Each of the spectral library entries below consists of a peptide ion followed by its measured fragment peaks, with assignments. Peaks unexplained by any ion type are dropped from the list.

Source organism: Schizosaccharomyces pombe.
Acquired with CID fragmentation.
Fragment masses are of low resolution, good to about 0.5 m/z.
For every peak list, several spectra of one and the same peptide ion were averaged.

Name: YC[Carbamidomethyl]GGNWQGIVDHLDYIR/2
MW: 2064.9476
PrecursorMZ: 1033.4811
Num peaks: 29
451.40 329 y3
452.30 108 y3 iso1
679.30 175 y5
721.10 183 b6-NH3
738.00 120 b6
816.40 999 y6
817.50 348 y6 iso1
849.20 421 b7-NH3
850.30 163 b7-NH3 iso1
862.80 137 y15-H2O++
866.20 165 b7
872.00 415 y15++
931.40 674 y7
932.40 307 y7 iso1
951.90 162 y16++
1013.30 133 y8-NH3
1019.30 273 b9-NH3
1143.30 152 y9
1200.50 655 y10
1201.50 420 y10 iso1
1328.60 231 y11
1329.60 114 y11 iso1
1387.50 181 b12
1500.50 332 b13
1501.50 129 b13 iso1
1514.70 213 y12
1598.40 121 b14-NH3
1891.60 224 b16
1892.60 198 b16 iso1
Assignment confidence: 99%

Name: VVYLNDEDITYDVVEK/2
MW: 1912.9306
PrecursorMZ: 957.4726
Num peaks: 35
362.20 78 b3
375.30 155 y3
474.30 104 y4
589.50 299 b5 or y5
752.50 330 y6
777.20 121 y13++
815.60 63 b7-H2O
816.40 112 b7-NH3
853.50 851 y7
854.50 227 y7 iso1
858.50 999 y14++
930.30 163 b8-H2O
931.30 177 b8-NH3
966.50 90 y8
1043.60 78 b9-H2O
1044.40 133 b9-NH3
1061.40 298 b9
1062.30 95 b9 iso1
1081.40 376 y9
1082.50 129 y9 iso1
1144.70 94 b10-H2O
1162.50 78 b10
1210.50 269 y10
1211.60 95 y10 iso1
1325.60 393 y11
1326.70 180 y11 iso1
1439.50 722 y12
1521.80 99 b13-H2O
1539.70 176 b13
1540.70 68 b13 iso1
1552.80 325 y13
1553.70 108 y13 iso1
1620.70 96 b14-H2O
1638.60 131 b14
1715.90 104 y14
Assignment confidence: 99%

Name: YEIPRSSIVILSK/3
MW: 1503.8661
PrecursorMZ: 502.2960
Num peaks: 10
265.20 84 a2
293.20 141 b2
448.20 27 y12+++
460.20 34 y4
550.50 475 y10++
559.40 26 y5
560.60 11 y5 iso1
607.10 999 y11++
662.60 71 y12-H2O++
671.70 213 y12++
Assignment confidence: 99%

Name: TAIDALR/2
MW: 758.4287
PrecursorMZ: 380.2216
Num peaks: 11
145.10 136 a2
173.10 226 b2
286.20 58 b3
288.30 34 y2
294.20 76 y5++
359.30 53 y3
371.30 177 parent-H2O++
472.40 24 b5
474.20 297 y4
475.30 14 y4 iso1
587.30 999 y5
Assignment confidence: 99%

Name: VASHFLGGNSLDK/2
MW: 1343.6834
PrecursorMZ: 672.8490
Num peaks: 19
262.20 98 y2
395.30 87 b4
462.30 90 y4
542.30 321 b5
544.30 452 y10++
587.90 557 y11++
623.40 192 y12++
637.40 266 b6-H2O
638.50 142 b6-H2O iso1
663.70 922 parent-H2O++
690.30 707 y7
691.40 201 y7 iso1
803.40 999 y8
804.50 278 y8 iso1
950.60 762 y9
951.40 309 y9 iso1
1174.70 126 y11
1198.60 218 b12
1199.60 146 b12 iso1
Assignment confidence: 99%